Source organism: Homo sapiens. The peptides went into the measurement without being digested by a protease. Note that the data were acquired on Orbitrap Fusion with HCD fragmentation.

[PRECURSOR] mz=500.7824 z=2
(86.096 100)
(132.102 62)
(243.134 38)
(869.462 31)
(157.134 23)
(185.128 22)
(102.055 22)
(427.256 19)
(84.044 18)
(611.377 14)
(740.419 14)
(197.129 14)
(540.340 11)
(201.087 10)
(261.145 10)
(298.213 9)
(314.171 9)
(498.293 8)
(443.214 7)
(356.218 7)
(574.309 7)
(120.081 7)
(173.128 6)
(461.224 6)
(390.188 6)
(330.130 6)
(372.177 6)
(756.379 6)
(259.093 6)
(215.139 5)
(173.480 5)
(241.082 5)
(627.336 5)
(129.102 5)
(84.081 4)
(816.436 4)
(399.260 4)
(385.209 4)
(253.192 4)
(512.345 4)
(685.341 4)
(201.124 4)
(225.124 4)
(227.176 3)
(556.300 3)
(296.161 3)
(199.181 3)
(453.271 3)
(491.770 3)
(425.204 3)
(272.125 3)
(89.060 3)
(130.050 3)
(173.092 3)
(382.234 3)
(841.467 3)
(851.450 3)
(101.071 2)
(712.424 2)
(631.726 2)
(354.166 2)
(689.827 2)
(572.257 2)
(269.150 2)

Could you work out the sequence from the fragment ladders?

The precursor is at m/z 500.7824, its charge is 2+, and its neutral mass is 999.550 Da.

y series, reading in from the C-terminus, initial value water plus a proton (19.018):
y1 132.102: +113.084 = L/I
y2 261.145: +129.043 = E
y3 390.188: +129.043 = E
y4 461.224: +71.036 = A
y5 574.309: +113.085 = L/I
y7 816.436: +242.127 = a gap consistent with E + L/I, or K + N
From the last y ion up to MH+: 184.12 = a gap consistent with A + L/I

b series, read from the N-terminus, beginning at a proton (1.007):
b2 185.128: +184.121 = a gap consistent with A + L/I
b3 298.213: +113.085 = L/I
b4 427.256: +129.043 = E
b5 540.340: +113.084 = L/I
b6 611.377: +71.037 = A
b7 740.419: +129.042 = E
b8 869.462: +129.043 = E
The gap from the last b ion to the whole peptide (MH+, less water) is 113.08, which corresponds to L/I

So far the sequence reads <gap 184.121>LELAEEL, with masses in place of the unread parts. Read L as L or I.

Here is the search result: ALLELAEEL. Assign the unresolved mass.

The gap of 184.121 is AL, calculated 184.121.
The peptide's calculated mass is 999.549 Da.

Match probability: 99%
Annotated peaks: y1 at 132.102, y2 at 261.145, y3 at 390.188, y4 at 461.224, y5 at 574.309, y7 at 816.436, b2 at 185.128, b3 at 298.213, b4 at 427.256, b5 at 540.340, b6 at 611.377, b7 at 740.419, b8 at 869.462, y2-H2O at 243.134, y3-H2O at 372.177, y4-H2O at 443.214, y5-H2O at 556.300, y6-H2O at 685.341, b8-H2O at 851.450, a2 at 157.134, a4 at 399.260, a5 at 512.345, a7 at 712.424, a8 at 841.467, int AE-CO at 173.092, int LL-CO at 199.181, int AE at 201.087, int LL at 227.176, int EE-H2O at 241.082, int EE at 259.093, int ELA-H2O at 296.161, int ELA at 314.171, int AEE at 330.130, int LLE at 356.218, E-H2O immonium at 84.044, L/I immonium at 86.096, E immonium at 102.055